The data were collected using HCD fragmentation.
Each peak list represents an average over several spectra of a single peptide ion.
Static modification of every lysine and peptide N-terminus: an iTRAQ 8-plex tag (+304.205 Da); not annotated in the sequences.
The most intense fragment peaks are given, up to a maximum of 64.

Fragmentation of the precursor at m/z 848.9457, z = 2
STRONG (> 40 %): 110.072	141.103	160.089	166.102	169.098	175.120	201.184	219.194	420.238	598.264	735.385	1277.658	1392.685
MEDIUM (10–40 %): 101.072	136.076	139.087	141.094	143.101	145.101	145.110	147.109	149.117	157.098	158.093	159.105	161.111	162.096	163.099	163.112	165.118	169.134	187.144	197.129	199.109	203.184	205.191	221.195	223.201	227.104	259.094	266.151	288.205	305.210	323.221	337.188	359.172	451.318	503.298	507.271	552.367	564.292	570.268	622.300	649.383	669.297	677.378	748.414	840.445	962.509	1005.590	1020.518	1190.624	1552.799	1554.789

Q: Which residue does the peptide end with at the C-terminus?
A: Arginine [R].

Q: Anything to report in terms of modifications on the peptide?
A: No, there is none to report.

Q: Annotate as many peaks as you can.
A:
175.120  y1
622.300  y6
735.385  y7
1020.518  y10
1190.624  y12
1277.658  y13
420.238  b1
507.271  b2
564.292  b3
677.378  b4
748.414  b5
962.509  b7
158.093  y1-NH3
649.383  a4
840.445  precursor-NH3 2+
305.210  intact tag

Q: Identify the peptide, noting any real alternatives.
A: DSGIAVDLTSAGMR, probability 99%

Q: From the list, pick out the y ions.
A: y1, y6, y7, y10, y12 and y13.

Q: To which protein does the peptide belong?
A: Intermembrane transport protein PqiB (pqiB, P43671), residues 221 to 234.

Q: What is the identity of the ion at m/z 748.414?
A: For m/z 748.414, the assignment is b5: the first 5 residues (DSGIA), charge 1+.

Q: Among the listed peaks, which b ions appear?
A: b1, b2, b3, b4, b5 and b7.